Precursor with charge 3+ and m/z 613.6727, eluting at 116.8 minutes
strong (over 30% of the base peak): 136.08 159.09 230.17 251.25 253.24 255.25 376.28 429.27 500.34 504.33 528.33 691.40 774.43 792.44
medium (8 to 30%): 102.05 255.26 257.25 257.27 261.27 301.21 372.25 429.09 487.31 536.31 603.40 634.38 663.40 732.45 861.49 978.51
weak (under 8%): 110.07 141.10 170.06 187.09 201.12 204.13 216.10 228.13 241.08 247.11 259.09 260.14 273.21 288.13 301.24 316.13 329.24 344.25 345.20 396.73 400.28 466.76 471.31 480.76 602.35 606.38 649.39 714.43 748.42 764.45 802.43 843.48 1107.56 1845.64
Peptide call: [TMT6plex]-AAGVYTWEEVQK[TMT6plex]
Match probability: 99%
Runners-up: nothing close
Theoretical neutral mass: 1837.9980 Da | Explained intensity: 70% | Backbone bonds with an ion: 11 of 11 | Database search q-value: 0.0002 | Neutral mass: 1837.996 Da | Order not shown by the fragments: none
Assigned peaks:
528.33 → b4
159.09 → immonium W
691.40 → b5
504.33 → y2
792.44 → b6
376.28 → y1
230.17 → intact tag
429.27 → b3
500.34 → a4
136.08 → immonium Y
774.43 → b6-18
603.40 → y3
732.45 → y4
487.31 → y2-17
663.40 → a5
372.25 → b2
102.05 → immonium E
301.21 → b1
861.49 → y5
241.08 → internal-EE-18
764.45 → a6
288.13 → internal-TW
259.09 → internal-EE
316.13 → internal-WE
260.14 → internal-TW-28
273.21 → a1
714.43 → y4-18
344.25 → a2
228.13 → internal-VQ
1107.56 → b8
843.48 → y5-18

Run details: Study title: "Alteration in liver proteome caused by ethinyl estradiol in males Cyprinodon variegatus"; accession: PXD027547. Organism: Cyprinodon variegatus. Enzyme: trypsin. Mass spectrometer: LTQ Orbitrap Elite.